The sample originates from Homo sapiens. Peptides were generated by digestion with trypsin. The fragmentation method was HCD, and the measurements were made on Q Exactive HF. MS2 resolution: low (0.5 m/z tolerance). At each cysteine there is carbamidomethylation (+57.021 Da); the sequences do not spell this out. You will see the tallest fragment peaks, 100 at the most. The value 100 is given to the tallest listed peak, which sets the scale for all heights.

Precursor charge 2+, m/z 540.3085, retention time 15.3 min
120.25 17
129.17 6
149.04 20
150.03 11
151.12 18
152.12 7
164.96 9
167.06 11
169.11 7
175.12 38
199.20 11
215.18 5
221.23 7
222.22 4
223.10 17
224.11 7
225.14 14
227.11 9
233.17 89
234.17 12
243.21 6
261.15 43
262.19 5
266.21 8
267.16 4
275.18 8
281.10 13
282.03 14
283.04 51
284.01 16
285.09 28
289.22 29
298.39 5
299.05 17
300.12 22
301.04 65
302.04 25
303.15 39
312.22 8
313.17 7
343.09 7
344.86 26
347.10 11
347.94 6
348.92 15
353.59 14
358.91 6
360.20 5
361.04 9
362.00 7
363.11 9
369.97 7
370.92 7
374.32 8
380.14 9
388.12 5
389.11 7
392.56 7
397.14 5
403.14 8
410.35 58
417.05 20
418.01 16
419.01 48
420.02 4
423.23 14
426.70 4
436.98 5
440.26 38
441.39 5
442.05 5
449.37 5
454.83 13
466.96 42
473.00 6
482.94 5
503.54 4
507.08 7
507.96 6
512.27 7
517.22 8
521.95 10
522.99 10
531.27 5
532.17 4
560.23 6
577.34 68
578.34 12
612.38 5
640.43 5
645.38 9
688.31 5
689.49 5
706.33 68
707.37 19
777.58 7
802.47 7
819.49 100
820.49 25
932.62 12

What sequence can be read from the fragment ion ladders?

In neutral form, the 2+ precursor at m/z 540.3085 has a mass of 1078.602 Da.

Take water plus a proton (19.018) as the start and read the y series from the C-terminus:
y1 175.12: +156.10 = R
y2 303.15: +128.03 = K/Q
y3 440.26: +137.11 = H
y4 577.34: +137.08 = H
y5 706.33: +128.99 = E
y6 819.49: +113.16 = L/I
y7 932.62: +113.13 = L/I
MH+ - last y ion: 146.99 = F

We read the b series from the N-terminus, starting from a proton (1.007):
b2 261.15: +260.14 = possibly E + M, or F + L/I, or L/I + M(+15.99), or P + Y
b3 374.32: +113.17 = L/I
b5 640.43: +266.11 = possibly E + H
Last b -> MH+ - H2O (whole peptide): 421.17 = residues left unassigned

The spectrum matches FLLEHHKR, whose calculated mass is 1078.604 Da. Telling L from I or K from Q takes more than these masses.

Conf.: 0.99
Fragment assignments: 819.49 (y6); 233.17 (a2); 706.33 (y5); 577.34 (y4); 410.35 (y6++); 261.15 (b2); 466.96 (y7++); 303.15 (y2); 175.12 (y1); 440.26 (y3); 289.22 (y4++); 820.49 (y6 isotope); 707.37 (y5 isotope); 423.23 (y3-NH3); 932.62 (y7); 578.34 (y4 isotope); 374.32 (b3); 802.47 (y6-NH3); 243.21 (b2-H2O); 688.31 (y5-H2O); 441.39 (y3 isotope); 640.43 (b5); 612.38 (a5)